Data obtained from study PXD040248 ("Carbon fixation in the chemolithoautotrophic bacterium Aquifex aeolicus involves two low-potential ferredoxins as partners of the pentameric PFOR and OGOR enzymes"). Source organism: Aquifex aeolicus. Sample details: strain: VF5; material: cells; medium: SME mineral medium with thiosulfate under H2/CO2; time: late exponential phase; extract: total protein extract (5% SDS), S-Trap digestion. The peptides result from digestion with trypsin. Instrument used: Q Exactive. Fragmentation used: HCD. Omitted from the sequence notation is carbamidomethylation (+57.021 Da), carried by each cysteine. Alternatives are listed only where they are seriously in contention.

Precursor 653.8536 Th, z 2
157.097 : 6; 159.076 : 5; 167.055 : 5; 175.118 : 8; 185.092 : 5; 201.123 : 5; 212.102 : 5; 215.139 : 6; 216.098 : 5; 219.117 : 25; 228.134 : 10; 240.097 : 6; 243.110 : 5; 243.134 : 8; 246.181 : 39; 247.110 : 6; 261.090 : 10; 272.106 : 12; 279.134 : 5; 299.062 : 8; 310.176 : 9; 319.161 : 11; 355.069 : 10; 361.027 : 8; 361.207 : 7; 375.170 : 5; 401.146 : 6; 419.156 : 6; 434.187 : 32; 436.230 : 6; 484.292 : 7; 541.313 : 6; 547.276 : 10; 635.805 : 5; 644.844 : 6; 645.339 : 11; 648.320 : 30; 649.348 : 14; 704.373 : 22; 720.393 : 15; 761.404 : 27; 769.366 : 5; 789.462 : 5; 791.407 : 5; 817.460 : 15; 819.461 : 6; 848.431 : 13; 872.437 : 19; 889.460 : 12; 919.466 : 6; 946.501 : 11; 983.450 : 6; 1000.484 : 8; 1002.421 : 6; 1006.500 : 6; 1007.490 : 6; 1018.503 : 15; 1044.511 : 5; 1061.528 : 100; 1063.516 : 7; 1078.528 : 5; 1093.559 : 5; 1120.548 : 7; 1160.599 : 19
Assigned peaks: y2 246.18 | y3 361.21 | b4 484.29 | b5 541.31 | parent-H2O(2+) 644.84 | parent-NH3(2+) 645.34 | b6 704.37 | a7 789.46 | b7 817.46 | b8 946.50 | b9-NH3 1044.51 | b9 1061.53 | b10 1160.60
Hits:
  REVVGYIEDVK - 99%
Modified residues: none; Intensity explained: 35%; Bond coverage: 7 of 10; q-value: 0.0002; Organism: Aquifex aeolicus; Order not shown by the fragments: R1-V4